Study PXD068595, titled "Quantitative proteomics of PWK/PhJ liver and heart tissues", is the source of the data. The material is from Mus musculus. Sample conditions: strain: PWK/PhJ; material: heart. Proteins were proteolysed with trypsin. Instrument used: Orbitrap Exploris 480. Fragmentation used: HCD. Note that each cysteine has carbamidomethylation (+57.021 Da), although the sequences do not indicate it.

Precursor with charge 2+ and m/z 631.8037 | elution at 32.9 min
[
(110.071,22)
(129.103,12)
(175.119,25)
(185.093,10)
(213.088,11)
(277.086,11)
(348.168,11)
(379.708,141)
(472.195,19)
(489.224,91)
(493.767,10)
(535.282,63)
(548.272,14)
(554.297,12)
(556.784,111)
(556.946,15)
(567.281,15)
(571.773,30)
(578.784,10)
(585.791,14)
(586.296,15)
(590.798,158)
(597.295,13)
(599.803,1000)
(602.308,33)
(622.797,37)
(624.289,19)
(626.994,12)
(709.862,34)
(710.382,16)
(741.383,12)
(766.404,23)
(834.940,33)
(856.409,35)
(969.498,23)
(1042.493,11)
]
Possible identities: {"EM(+15.99)IDRIPCGR": "very high, 99%"}
Monoisotopic mass: 1261.5907 Da | Intensity explained: 73% | Backbone bonds with an ion: 6 of 9 | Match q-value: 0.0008 | From protein: 2,4-dienoyl-CoA reductase [(3E)-enoyl-CoA-producing], mitochondrial (Decr1, Q9CQ62) | Residues: 261-270
Peak labels: 175.119 -> y1 | 213.088 -> b2-CH4SO | 277.086 -> b2 | 379.708 -> y6++ | 472.195 -> y4-NH3 | 489.224 -> y4 | 493.767 -> y8++ | 535.282 -> y9-CH4SO++ | 567.281 -> y9++ | 597.295 -> b5-CH4SO | 599.803 -> precursor-CH4SO++ | 602.308 -> y5 | 622.797 -> precursor-H2O++ | 710.382 -> b6-CH4SO | 741.383 -> y6-NH3 | 856.409 -> y7-NH3 | 969.498 -> y8-NH3